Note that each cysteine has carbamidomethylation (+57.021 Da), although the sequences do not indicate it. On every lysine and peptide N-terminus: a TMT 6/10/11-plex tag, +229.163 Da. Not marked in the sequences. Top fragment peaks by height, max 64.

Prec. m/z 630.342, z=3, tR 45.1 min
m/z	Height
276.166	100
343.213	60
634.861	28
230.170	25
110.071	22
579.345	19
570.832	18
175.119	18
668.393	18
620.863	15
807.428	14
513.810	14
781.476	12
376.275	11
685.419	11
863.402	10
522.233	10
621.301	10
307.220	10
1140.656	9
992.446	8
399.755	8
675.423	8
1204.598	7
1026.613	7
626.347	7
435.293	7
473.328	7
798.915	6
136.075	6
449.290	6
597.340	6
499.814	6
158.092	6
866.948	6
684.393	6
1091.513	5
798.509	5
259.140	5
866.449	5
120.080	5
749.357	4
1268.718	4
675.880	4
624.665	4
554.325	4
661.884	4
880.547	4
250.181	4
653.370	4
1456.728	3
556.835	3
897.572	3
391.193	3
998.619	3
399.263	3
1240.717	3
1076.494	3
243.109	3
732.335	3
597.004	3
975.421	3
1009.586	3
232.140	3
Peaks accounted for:
y1-17: 158.092
y1: 175.119
tag ion: 230.170
int. NQ: 243.109
b2(2+): 250.181
y2-17: 259.140
y2: 276.166
b4(2+): 343.213
y3: 391.193
b5(2+): 399.755
b6(2+): 449.290
b7(2+): 513.810
y4: 522.233
b8(2+): 570.832
y5: 621.301
parent-17(3+): 624.665
b9-17(2+): 626.347
b9(2+): 634.861
b4-17: 668.393
b10-17(2+): 675.880
b10(2+): 684.393
b4: 685.419
y6-17: 732.335
y6: 749.357
b5-17: 781.476
b5: 798.509
b12-17(2+): 798.915
b12(2+): 807.428
y7: 863.402
b6-17: 880.547
b6: 897.572
y8-17: 975.421
y8: 992.446
a7: 998.619
b7-17: 1009.586
b7: 1026.613
y9: 1091.513
b8: 1140.656
y10: 1204.598
a9: 1240.717
b9: 1268.718
Interpretation: IRADIVENQVMDTR
Match confidence: 0.99
Other contenders: none close
Modifications: only the fixed ones
Calculated monoisotopic mass: 1888.0039 Da
Backbone bonds with an ion: 11 of 13
From protein: Glutathione S-transferase Mu 1 (Gstm1, P10649)
Position in protein: 95-108
Taxon: Mus musculus
Order not fixed by the main ion series: I1-R2, A3-D4

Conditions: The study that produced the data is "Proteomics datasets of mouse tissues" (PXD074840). Sample origin: Mus musculus. Tissue lysis in RIPA, acetone precipitation, trypsin digestion, TMT11plex labelling, ZIC-HILIC glycopeptide enrichment; Vanquish Neo nanoLC, Orbitrap Exploris 240, DDA stepped HCD. The sample: strain: C57BL/6N; sex: male and female mixed in TMT set. Proteins were subjected to digestion with trypsin. Measured on Orbitrap Exploris 240 (HCD).